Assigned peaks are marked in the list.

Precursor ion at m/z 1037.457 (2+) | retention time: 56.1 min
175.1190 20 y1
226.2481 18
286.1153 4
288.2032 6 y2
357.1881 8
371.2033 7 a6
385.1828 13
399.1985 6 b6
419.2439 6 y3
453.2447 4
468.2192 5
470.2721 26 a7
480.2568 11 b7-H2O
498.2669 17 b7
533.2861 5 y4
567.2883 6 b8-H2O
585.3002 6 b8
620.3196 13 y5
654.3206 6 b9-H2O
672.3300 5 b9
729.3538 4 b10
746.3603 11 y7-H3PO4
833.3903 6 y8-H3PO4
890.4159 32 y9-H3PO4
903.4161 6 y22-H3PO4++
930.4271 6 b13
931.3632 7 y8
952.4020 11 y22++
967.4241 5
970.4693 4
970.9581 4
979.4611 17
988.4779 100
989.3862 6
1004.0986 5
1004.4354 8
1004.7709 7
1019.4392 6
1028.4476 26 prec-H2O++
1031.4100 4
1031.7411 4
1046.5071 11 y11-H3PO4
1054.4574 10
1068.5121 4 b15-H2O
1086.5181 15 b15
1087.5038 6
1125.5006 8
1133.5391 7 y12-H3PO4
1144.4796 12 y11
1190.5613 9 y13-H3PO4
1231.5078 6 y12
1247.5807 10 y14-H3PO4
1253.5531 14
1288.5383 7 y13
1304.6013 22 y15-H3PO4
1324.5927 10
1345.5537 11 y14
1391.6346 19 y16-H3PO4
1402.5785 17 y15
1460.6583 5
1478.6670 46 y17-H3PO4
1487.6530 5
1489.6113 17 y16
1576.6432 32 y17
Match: LGGGGGVSSGGGSGVGSGS(ph)SNMLR
Chance of being right: 80%
Other possibilities: LGGGGGVSSGGGSGVGS(ph)GSSNMLR (prob. 10%); LGGGGGVSSGGGSGVGSGSS(ph)NMLR (prob. 5%)
The peaks do not settle the modification site.

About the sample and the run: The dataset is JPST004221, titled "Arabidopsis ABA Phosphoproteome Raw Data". Derived from Arabidopsis thaliana. Sample conditions: strain: Col-0; genotype: wild type; material: root; treatment: abscisic acid (ABA); dose: 50 µM; time: 0 min; extract: phosphopeptide enrichment (HAMMOC). Digestion was done with trypsin. Acquisition details: instrument Q Exactive, fragmentation HCD.